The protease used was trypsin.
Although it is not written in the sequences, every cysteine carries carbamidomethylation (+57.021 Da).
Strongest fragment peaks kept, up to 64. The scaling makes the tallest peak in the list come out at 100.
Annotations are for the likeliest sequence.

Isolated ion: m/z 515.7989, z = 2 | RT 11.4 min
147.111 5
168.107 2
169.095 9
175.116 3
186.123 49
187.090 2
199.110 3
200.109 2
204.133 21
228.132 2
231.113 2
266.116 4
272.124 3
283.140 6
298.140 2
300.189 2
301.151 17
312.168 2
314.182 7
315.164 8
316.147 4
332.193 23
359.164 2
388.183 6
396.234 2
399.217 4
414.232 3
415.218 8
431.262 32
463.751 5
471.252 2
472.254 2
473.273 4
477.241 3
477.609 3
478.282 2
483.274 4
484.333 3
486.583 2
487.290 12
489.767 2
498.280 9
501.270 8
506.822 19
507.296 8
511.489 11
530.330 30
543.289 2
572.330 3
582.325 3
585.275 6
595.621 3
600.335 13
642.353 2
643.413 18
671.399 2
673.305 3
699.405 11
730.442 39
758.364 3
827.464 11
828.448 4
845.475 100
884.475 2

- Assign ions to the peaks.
  147.111: y1 +K, 204.133: y2 +G, 332.193: y3 +Q, 431.262: y4 +V, 530.330: y5 +V, 643.413: y6 +L, 730.442: y7 +S, 845.475: y8 +D, 487.290: y9^2+ +K, 186.123: b2 +GK, 301.151: b3 +D, 388.183: b4 +S, 501.270: b5 +L, 600.335: b6 +V, 699.405: b7 +V, 827.464: b8 +Q, 414.232: b8^2+, 884.475: b9 +G, 314.182: y3-18, 315.164: y3-17, 828.448: y8-17, 478.282: y9-18^2+, 169.095: b2-17, 283.140: b3-18, 582.325: b6-18, 473.273: a5, 415.218: DSLV internal

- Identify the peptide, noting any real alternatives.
  GKDSLVVQGK - almost certain, 99%

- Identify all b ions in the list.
  b2, b3, b4, b5, b6, b7, b8 and b9.

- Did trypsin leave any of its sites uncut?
  1, after K2.

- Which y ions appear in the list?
  y1, y2, y3, y4, y5, y6, y7, y8 and y9.

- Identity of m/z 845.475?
  The m/z 845.475 peak is y8, meaning the last 8 residues (DSLVVQGK), charge 1+.